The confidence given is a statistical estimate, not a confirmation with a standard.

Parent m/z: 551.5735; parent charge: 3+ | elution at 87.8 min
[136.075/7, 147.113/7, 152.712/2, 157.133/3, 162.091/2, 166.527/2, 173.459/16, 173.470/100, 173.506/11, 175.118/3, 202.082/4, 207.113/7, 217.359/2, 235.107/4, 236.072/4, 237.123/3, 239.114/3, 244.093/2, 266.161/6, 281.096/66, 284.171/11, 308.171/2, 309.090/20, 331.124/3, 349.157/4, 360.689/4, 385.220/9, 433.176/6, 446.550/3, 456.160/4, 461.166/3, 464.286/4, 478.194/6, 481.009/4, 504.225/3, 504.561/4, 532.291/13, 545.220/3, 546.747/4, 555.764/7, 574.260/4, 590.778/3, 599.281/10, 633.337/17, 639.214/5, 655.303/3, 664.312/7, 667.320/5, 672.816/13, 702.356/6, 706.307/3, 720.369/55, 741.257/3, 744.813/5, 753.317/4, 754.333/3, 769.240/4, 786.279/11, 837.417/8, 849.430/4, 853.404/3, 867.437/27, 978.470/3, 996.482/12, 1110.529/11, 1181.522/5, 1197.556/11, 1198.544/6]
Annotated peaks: a2+ 281.096; y6+ 720.369; y7+ 867.437; b2+ 309.090; y5+ 633.337; y4+ 532.291; y11++ 672.816; y8+ 996.482; y2+ 284.171; y10+ 1197.556; y9+ 1110.529; b6+ 786.279; y10++ 599.281; y3+ 385.220; y9++ 555.764; y1+ 147.113; internal-FS-CO 207.113; internal-FSNE 478.194; y2-H2O+ 266.161; y6-H2O+ 702.356; internal-SN 202.082; y7-H2O+ 849.430; y6++ 360.689; y12++ 753.317; b3+ 456.160; internal-FS 235.107; internal-TH 239.114; y8-H2O+ 978.470; internal-SNE 331.124; y5-H2O++ 308.171; internal-NE 244.093
Proposed peptide: FC(cm)FSNEFSTFTHK (confidence 0.99)
Modified residues: carboxymethylation on C2
Calculated mass: 1651.6977 Da
Error: +0.6 ppm
Cleavages seen: 12 of 12
Precursor neutral mass: 1651.699 Da
Order taken from the database: none

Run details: The sample is from Sus scrofa. The sample: material: vocal fold; treatment: decellularized. Protease used: trypsin. Which instrument? Orbitrap Fusion.